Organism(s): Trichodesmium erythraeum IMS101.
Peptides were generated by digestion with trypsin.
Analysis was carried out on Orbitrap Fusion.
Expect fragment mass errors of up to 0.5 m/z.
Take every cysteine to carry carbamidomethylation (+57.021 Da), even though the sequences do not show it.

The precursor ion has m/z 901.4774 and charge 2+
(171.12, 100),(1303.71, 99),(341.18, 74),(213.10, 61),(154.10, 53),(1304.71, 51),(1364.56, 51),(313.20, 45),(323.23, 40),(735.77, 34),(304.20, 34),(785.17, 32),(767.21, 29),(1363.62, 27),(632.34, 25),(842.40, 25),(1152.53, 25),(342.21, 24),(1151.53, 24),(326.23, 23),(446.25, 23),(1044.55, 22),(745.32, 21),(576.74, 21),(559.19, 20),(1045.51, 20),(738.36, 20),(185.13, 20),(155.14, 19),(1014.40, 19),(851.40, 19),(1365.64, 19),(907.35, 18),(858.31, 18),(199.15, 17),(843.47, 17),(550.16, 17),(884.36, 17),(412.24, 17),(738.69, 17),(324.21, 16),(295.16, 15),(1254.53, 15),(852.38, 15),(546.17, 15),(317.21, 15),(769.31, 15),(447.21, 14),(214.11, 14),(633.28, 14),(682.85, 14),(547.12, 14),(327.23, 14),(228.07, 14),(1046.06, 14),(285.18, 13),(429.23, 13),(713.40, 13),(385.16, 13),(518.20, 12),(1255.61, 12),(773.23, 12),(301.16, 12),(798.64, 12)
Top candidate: IVLIPDHYIFTADER
Match confidence: 0.99
Calculated monoisotopic mass: 1800.9410 Da; Matched intensity: 16%; Cleavages seen: 8 of 14; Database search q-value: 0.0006; Species: Trichodesmium erythraeum; Observed mass: 1800.940 Da; Order not fixed by the main ion series: I1-V2, P5-D6, F10-D13, E14-R15
Peak annotations:
| m/z | ion |
|---|---|
| 185.13 | a2 |
| 213.10 | b2 |
| 304.20 | y2 |
| 326.23 | b3 |
| 738.36 | y6 |
| 851.40 | y7 |
| 1014.40 | y8 |
| 1151.53 | y9 |
| 1363.62 | y11 |